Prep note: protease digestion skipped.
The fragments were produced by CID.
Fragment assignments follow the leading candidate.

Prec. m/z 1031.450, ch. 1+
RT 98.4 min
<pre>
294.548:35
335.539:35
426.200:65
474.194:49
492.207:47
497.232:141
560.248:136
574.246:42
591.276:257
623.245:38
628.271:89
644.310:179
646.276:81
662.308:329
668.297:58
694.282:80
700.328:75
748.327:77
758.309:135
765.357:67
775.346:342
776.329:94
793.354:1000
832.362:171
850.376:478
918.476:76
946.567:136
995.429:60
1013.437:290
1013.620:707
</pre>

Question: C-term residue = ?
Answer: Tyrosine, written Y.

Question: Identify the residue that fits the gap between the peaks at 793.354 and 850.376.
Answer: The match is glycine (G): gap 57.022, residue mass 57.021.

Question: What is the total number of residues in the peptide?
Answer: 9 residues in total.

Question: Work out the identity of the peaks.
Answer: 668.297 y6 | 492.207 b4 | 591.276 b5 | 662.308 b6 | 793.354 b7 | 850.376 b8 | 474.194 b4-H2O | 574.246 b5-NH3 | 644.310 b6-H2O | 775.346 b7-H2O | 776.329 b7-NH3 | 832.362 b8-H2O | 765.357 a7 | 1013.437 precursor-H2O

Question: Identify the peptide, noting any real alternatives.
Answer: FSEQVAMGY (99%)

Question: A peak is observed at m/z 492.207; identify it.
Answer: m/z 492.207 corresponds to b4, i.e. the first 4 residues (FSEQ), charge 1+.

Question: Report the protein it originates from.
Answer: Protein RCC2 (RCC2, Q9P258), residues 485 to 493.

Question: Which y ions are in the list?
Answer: y6.